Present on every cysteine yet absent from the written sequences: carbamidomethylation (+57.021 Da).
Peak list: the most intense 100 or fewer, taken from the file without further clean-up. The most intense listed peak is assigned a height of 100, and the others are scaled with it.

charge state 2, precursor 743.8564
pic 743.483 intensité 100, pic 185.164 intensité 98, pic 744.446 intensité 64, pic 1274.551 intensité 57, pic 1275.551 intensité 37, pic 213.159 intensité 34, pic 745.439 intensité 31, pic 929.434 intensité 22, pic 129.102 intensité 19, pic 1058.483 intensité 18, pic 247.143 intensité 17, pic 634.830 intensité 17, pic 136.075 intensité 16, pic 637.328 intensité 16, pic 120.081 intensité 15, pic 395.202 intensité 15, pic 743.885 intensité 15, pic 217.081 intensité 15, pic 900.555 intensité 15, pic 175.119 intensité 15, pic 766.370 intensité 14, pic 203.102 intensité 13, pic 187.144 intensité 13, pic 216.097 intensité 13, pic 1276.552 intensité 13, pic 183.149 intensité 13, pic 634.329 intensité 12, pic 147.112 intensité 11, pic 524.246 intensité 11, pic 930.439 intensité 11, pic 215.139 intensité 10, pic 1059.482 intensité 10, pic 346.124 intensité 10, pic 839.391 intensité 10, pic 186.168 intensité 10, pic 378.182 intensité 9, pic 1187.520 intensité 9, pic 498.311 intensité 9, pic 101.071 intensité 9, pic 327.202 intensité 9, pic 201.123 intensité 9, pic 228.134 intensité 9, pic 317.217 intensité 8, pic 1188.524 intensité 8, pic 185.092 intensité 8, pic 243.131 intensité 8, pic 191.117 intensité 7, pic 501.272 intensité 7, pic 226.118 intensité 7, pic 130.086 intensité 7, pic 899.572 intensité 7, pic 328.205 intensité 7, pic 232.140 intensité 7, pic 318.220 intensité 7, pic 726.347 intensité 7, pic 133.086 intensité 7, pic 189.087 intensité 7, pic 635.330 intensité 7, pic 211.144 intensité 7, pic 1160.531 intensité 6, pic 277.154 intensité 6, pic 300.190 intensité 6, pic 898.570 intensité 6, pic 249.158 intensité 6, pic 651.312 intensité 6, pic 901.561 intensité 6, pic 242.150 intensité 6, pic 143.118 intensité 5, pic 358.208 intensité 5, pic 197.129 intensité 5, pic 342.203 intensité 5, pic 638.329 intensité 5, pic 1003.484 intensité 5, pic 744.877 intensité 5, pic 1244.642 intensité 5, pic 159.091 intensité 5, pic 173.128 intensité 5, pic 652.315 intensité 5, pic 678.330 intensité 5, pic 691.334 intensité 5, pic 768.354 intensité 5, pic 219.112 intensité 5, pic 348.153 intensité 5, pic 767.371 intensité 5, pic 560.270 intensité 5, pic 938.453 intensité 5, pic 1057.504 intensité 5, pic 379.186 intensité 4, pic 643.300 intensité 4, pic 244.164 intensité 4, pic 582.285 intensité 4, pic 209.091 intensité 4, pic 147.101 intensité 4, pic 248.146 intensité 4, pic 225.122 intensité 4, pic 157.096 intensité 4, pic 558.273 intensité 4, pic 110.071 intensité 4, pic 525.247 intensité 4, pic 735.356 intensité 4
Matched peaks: y1 (175.119), y2 (232.140), y3 (395.202), y4 (524.246), y5 (637.328), y6 (766.370), y7 (929.434), y8 (1058.483), y9 (1187.520), y10 (1274.551), b2 (213.159), b3 (300.190), b5 (558.273), a2 (185.164), int(SEE) (346.124), immonium Y (136.075), a2 iso1 (186.168), y4 iso1 (525.247), y5 iso1 (638.329), y6 iso1 (767.371), y7 iso1 (930.439), y8 iso1 (1059.482), y9 iso1 (1188.524), y10 iso1 (1275.551), y10 iso2 (1276.552)
Top candidate: VISEEYELEYGR (confidence 99%)
Molecular formula: C66H99N15O24
Error: -0.3 ppm
Matched intensity: 38%
Bond coverage: 10 of 11

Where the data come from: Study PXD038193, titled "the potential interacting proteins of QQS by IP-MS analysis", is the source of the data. Sample species: Arabidopsis thaliana. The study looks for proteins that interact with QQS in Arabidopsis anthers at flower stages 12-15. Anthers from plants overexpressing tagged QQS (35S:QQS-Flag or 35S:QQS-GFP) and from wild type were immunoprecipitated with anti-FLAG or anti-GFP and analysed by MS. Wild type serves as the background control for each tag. Experimental condition: material: anthers; time: flower stage 12-15; genotype: QQS overexpression (35S:QQS-GFP); extract: anti-GFP immunoprecipitation. The digest was prepared with trypsin. The instrument in this experiment was LTQ; ions were fragmented by HCD.